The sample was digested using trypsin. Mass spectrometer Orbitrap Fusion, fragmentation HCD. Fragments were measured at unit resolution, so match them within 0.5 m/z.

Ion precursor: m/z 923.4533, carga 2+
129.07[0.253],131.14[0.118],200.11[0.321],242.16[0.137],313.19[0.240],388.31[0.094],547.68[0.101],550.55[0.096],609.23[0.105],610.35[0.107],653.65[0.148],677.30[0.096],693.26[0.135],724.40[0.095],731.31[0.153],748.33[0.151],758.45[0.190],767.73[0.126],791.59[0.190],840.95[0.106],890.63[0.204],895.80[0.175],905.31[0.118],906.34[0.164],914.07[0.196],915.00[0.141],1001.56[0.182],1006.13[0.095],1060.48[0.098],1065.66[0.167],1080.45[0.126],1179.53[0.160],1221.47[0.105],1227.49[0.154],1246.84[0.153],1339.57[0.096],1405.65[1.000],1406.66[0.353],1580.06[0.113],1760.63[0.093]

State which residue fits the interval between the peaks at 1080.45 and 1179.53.
The residue mass of valine (V) is 99.07, which matches the gap of 99.08.

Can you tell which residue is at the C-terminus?
Arginine, symbol R.

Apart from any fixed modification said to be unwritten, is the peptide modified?
Nope.

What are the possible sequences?
LQAKPEVSSDEDIQMR
Chance of being right: 99%

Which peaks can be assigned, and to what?
b2 at 242.16; b3 at 313.19; b7-H2O at 748.33; y13-H2O++ at 758.45; y7 at 906.34; y9 at 1080.45; y10 at 1179.53; y12 at 1405.65; y12 13C at 1406.66

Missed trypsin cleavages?
None present.